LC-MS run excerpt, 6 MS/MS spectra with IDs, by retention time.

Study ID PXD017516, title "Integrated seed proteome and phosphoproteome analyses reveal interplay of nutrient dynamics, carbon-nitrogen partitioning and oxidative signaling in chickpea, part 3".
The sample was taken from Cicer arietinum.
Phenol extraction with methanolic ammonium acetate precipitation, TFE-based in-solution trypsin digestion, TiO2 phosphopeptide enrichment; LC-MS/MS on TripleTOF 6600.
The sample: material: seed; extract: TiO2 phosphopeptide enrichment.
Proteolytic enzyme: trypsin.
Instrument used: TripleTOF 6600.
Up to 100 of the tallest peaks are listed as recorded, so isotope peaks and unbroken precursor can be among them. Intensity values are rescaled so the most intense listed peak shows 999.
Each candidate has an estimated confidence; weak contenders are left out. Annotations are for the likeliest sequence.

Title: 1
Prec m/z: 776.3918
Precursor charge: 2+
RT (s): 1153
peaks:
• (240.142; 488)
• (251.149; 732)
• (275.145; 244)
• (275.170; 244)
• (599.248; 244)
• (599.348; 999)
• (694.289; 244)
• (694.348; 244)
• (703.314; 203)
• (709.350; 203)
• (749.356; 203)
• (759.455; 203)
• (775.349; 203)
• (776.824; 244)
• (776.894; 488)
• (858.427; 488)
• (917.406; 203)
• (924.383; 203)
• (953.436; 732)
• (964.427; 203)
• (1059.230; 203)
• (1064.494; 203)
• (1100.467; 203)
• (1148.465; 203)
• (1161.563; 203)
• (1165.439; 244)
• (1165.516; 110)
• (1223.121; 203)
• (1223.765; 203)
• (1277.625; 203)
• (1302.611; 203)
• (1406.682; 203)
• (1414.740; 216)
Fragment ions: {"275.170": "y2 +QK", "599.348": "y5 +PNL", "858.427": "y8 +GSD", "251.149": "b2 +HL", "694.348": "b6", "953.436": "b9 +GSD"}
Potential peptides: {"HLENSIGSDPNLQK": 0.90}
PTMs: none; Calculated monoisotopic mass: 1550.7689 Da; Mass error: +0.1 ppm; Intensity explained: 36%; Cleavages seen: 4 of 13; From protein: phosphoglucomutase (alpha-D-glucose-1,6-bisphosphate-dependent) (LOC101514255, A0A1S2XY32)

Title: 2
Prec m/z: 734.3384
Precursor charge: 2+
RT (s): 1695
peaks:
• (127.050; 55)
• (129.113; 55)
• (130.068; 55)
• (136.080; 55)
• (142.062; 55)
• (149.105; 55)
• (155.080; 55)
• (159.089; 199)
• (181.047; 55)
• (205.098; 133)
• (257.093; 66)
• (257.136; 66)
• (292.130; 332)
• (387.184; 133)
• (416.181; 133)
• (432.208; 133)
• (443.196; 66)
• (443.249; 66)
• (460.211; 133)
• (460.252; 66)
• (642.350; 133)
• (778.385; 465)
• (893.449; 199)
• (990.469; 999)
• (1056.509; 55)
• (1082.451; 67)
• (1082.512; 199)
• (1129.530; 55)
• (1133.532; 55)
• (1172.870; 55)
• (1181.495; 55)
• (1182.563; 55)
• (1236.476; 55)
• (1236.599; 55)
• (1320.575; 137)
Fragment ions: {"778.385": "y7", "990.469": "y9 +PD", "1320.575": "y12 +GSW", "205.098": "b2 +FG", "292.130": "b3 +S", "129.113": "immonium R"}
Potential peptides: {"FGSWPDGMQSTVR": 0.90}
PTMs: none; Calculated monoisotopic mass: 1466.6612 Da; Mass error: +0.7 ppm; Intensity explained: 46%; Cleavages seen: 5 of 12; From protein: Activator of 90 kDa heat shock protein ATPase homolog 1-like (LOC101511432, A0A1S2Y1K6)

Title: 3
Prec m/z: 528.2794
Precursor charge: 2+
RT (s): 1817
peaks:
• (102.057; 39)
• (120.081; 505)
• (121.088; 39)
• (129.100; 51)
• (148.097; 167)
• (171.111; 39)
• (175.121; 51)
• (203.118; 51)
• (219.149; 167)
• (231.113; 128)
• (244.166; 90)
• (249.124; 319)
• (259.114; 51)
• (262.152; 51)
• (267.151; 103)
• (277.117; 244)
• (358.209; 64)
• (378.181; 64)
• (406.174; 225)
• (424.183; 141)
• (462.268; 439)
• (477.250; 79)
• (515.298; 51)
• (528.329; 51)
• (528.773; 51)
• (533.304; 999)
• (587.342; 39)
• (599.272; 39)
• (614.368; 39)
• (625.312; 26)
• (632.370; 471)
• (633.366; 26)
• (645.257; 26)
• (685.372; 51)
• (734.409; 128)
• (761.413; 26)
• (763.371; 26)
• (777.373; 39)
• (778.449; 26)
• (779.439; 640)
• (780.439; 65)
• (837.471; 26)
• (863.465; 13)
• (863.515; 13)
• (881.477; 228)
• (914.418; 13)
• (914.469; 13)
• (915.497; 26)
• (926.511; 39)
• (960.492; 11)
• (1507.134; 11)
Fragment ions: {"175.121": "y1 +R", "262.152": "y2 +S", "462.268": "y4 +SL", "533.304": "y5 +A", "267.151": "y5++", "632.370": "y6 +V", "779.439": "y7 +F", "926.511": "y8 +F", "277.117": "b2 +EF", "424.183": "b3 +F", "358.209": "y3-NH3", "515.298": "y5-H2O", "614.368": "y6-H2O", "406.174": "b3-H2O", "249.124": "a2", "171.111": "int(VA)", "120.081": "immonium F", "780.439": "y7 13C"}
Potential peptides: {"EFFVASLSR": 0.99}
PTMs: none; Calculated monoisotopic mass: 1054.5447 Da; Mass error: -0.5 ppm; Intensity explained: 71%; Cleavages seen: 7 of 8; From protein: Exportin-2 (LOC101492715, A0A1S2YVN1)

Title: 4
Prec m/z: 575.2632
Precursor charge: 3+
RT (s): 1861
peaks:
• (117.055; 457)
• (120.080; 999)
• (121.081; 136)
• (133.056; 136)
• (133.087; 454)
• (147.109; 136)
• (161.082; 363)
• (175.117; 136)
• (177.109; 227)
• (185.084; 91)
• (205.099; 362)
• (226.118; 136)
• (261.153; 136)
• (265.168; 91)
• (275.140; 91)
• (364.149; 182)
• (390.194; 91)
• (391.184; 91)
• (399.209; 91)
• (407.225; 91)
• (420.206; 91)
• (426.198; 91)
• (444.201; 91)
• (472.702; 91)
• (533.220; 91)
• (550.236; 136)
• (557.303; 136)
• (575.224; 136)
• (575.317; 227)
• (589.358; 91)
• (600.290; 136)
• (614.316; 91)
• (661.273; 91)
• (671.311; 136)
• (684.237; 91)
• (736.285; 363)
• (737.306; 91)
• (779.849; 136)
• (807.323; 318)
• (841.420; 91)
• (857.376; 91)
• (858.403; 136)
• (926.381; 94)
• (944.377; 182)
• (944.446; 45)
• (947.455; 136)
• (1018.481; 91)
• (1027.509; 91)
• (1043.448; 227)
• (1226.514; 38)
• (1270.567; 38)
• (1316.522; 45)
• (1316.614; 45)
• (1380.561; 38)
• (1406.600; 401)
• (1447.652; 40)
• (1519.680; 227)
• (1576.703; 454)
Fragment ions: {"147.109": "y1 +K", "261.153": "y2 +N", "390.194": "y3 +E", "550.236": "y4 +C(cam)", "736.285": "y6 +GE", "807.323": "y7 +A", "944.377": "y8 +H", "472.702": "y8++", "1043.448": "y9 +V", "1406.600": "y12 +TDF", "1519.680": "y13 +L", "1576.703": "y14 +G", "205.099": "b2 +FG", "661.273": "y5-H2O", "926.381": "y8-H2O", "779.849": "y14-H2O++", "1027.509": "b10-H2O", "364.149": "int(TDF)", "120.080": "immonium F"}
Potential peptides: {"FGLTDFVHAGEC(cam)ENK": 0.99}
PTMs: carbamidomethylation on C12; Calculated monoisotopic mass: 1722.7672 Da; Mass error: +0.3 ppm; Intensity explained: 49%; Cleavages seen: 11 of 14; From protein: alcohol dehydrogenase (LOC101510210, A0A1S2XLI0)

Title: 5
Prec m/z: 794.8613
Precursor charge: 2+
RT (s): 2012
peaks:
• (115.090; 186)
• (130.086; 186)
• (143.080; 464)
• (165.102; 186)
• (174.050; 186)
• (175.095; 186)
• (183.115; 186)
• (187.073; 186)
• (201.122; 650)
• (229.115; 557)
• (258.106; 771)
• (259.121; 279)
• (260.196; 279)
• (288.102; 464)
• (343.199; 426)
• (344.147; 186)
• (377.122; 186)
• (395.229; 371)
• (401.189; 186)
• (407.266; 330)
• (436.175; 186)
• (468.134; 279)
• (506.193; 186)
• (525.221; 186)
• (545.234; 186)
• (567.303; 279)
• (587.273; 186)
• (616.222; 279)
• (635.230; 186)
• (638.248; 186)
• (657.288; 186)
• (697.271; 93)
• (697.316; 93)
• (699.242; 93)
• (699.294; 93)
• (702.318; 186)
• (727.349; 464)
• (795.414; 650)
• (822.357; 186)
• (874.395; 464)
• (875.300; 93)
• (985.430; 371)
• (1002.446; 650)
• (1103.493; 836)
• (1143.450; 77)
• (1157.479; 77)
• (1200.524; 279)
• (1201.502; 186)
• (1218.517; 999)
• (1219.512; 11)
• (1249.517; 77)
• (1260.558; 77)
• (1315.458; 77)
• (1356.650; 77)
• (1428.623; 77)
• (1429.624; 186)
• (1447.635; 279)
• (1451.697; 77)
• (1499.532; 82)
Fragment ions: {"260.196": "y2 +LK", "407.266": "y3 +F", "567.303": "y4 +C(cam)", "874.395": "y6 +FC(cam)", "1002.446": "y7 +Q", "1103.493": "y8 +T", "1218.517": "y9 +D", "143.080": "b2 +AA", "258.106": "b3 +D", "587.273": "b6 +LDT", "130.086": "y1-NH3", "985.430": "y7-NH3", "1200.524": "y9-H2O", "1201.502": "y9-NH3", "1428.623": "y11-H2O", "1429.624": "y11-NH3", "697.316": "b7-H2O", "201.122": "int(DL-CO)", "229.115": "int(DL)", "468.134": "int(FC(cam)C(cam))", "1219.512": "y9 13C"}
Potential peptides: {"AADLDTQFC(cam)C(cam)FLK": 0.99}
PTMs: carbamidomethylation on C9 and carbamidomethylation on C10; Calculated monoisotopic mass: 1587.7062 Da; Mass error: +1.2 ppm; Intensity explained: 52%; Cleavages seen: 9 of 12; From protein: Protein transport protein Sec24-like At4g32640 (LOC101494897, A0A1S2XZX9)

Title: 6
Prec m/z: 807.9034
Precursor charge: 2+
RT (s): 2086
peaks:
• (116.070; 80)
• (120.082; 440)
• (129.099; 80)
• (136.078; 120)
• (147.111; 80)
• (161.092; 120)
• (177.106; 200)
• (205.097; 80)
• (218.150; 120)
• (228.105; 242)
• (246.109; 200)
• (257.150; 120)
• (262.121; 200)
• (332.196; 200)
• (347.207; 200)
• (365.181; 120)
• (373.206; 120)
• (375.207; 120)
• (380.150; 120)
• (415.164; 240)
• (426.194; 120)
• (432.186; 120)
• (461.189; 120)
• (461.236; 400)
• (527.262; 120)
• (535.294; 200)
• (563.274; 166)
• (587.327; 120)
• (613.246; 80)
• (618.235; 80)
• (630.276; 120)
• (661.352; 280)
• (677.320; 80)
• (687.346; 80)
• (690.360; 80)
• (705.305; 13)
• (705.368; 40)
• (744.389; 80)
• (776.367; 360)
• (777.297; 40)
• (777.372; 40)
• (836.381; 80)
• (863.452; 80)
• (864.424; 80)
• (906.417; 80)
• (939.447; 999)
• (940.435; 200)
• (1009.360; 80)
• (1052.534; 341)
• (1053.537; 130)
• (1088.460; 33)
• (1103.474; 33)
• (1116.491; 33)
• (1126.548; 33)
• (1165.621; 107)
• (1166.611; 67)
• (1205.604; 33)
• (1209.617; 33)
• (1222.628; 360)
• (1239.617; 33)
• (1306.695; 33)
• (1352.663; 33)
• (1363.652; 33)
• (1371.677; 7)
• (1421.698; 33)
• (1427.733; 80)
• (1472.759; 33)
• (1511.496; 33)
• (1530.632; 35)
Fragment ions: {"147.111": "y1 +K", "218.150": "y2 +A", "332.196": "y3 +N", "461.236": "y4 +E", "661.352": "y6 +TV", "776.367": "y7 +D", "939.447": "y8 +Y", "1052.534": "y9 +I", "1165.621": "y10 +L", "1222.628": "y11 +G", "246.109": "b3 +STG", "563.274": "b6 +FGL", "1205.604": "y11-NH3", "1352.663": "y12-NH3", "432.186": "b5-H2O", "161.092": "a2", "205.097": "int(GF)", "262.121": "int(GFG)", "120.082": "immonium F", "136.078": "immonium Y", "777.372": "y7 13C", "1053.537": "y9 13C"}
Potential peptides: {"STGFGLIYDTVENAK": 0.99}
PTMs: none; Calculated monoisotopic mass: 1613.7937 Da; Mass error: -0.9 ppm; Intensity explained: 54%; Cleavages seen: 11 of 14; From protein: 40S ribosomal protein S24 (LOC101495311, A0A1S2XUE6)